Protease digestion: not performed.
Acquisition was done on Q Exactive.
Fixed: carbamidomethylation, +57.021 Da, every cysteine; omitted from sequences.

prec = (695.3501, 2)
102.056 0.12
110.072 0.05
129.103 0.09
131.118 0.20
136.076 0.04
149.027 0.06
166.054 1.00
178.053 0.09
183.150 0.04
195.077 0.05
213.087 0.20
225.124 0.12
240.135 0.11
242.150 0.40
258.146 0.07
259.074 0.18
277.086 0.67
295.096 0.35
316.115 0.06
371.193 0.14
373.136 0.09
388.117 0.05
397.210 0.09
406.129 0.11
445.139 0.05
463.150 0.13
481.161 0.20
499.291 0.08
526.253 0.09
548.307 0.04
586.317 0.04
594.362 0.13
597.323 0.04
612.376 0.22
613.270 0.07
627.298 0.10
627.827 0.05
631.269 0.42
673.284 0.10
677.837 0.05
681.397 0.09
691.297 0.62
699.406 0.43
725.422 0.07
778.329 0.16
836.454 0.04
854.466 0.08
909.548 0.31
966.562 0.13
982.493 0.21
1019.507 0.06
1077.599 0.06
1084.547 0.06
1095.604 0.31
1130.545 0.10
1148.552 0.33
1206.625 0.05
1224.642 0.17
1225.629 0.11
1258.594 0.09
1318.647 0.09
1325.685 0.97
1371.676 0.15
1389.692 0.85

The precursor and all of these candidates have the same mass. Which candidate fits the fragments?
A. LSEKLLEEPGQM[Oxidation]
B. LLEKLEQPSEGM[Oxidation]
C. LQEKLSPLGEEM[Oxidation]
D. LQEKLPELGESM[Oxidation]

Best fit: C

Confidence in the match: confident
Fragment assignments: 166.054 y1 | 295.096 y2 | 481.161 y4 | 691.297 y6 | 778.329 y7 | 1019.507 y9 | 1148.552 y10 | 242.150 b2 | 371.193 b3 | 499.291 b4 | 612.376 b5 | 699.406 b6 | 909.548 b8 | 966.562 b9 | 1095.604 b10 | 548.307 b10++ | 1224.642 b11 | 277.086 y2-H2O | 406.129 y3-H2O | 463.150 y4-H2O | 627.298 y6-CH4SO | 673.284 y6-H2O | 1084.547 y10-CH4SO | 1130.545 y10-H2O | 1258.594 y11-H2O | 225.124 b2-NH3 | 594.362 b5-H2O | 681.397 b6-H2O | 1077.599 b10-H2O | 1389.692 parent | 240.135 EK-H2O internal | 258.146 EK internal | 316.115 GEE internal | 397.210 PLGE internal | 526.253 PLGEE internal | 102.056 Imm-E